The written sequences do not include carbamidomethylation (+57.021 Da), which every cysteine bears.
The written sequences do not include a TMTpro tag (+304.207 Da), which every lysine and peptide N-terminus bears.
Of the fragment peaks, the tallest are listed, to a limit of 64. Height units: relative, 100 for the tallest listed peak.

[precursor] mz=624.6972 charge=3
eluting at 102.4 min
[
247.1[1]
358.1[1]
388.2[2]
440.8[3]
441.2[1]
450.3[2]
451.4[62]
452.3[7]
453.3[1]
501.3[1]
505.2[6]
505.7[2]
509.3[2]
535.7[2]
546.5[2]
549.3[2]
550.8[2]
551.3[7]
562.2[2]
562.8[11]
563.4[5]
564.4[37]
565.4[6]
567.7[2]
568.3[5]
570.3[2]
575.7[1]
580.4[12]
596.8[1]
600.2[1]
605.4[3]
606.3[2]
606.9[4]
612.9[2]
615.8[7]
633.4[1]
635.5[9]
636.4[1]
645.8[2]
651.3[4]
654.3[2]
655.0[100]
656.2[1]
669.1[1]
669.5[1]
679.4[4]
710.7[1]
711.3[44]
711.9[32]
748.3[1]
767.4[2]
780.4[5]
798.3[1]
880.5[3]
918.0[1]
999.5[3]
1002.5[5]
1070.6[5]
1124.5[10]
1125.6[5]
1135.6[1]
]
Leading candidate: FWELEDLAIK
Reliability: firm
Modified residues: only the fixed ones; Mass error: +0.4 ppm; Intensity explained: 67%; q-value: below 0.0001; From protein: DNA-binding protein in cluster with Type I restriction-modification system (KY5_2653c, A0A291Q7G7)
Ion assignments:
[
247.1[1] <?>
358.1[1] <?>
388.2[2] <?>
440.8[3] <?>
441.2[1] <?>
450.3[2] <?>
451.4[62] <y1>
452.3[7] <b1>
453.3[1] <b1 M+1>
501.3[1] <?>
505.2[6] <b5^2+>
505.7[2] <?>
509.3[2] <?>
535.7[2] <?>
546.5[2] <?>
549.3[2] <?>
550.8[2] <?>
551.3[7] <?>
562.2[2] <?>
562.8[11] <b6^2+>
563.4[5] <?>
564.4[37] <y2>
565.4[6] <y2 M+1>
567.7[2] <?>
568.3[5] <?>
570.3[2] <?>
575.7[1] <?>
580.4[12] <?>
596.8[1] <?>
600.2[1] <?>
605.4[3] <?>
606.3[2] <?>
606.9[4] <?>
612.9[2] <?>
615.8[7] <?>
633.4[1] <?>
635.5[9] <y3>
636.4[1] <y3 M+1>
645.8[2] <?>
651.3[4] <?>
654.3[2] <?>
655.0[100] <b8^2+>
656.2[1] <?>
669.1[1] <?>
669.5[1] <?>
679.4[4] <?>
710.7[1] <?>
711.3[44] <b9^2+ or y9^2+>
711.9[32] <?>
748.3[1] <?>
767.4[2] <b3>
780.4[5] <?>
798.3[1] <?>
880.5[3] <b4>
918.0[1] <?>
999.5[3] <?>
1002.5[5] <?>
1070.6[5] <?>
1124.5[10] <b6>
1125.6[5] <b6 M+1>
1135.6[1] <?>
]

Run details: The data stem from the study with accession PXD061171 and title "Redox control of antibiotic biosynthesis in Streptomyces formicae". Sample: Streptomyces formicae. Experimental condition: material: whole-cell biomass; medium: SFM agar; time: 5 days growth. The digestion used trypsin. The measurements used Orbitrap Eclipse as the mass spectrometer and CID for fragmentation. Low-resolution MS/MS; allow 0.5 m/z on fragment masses.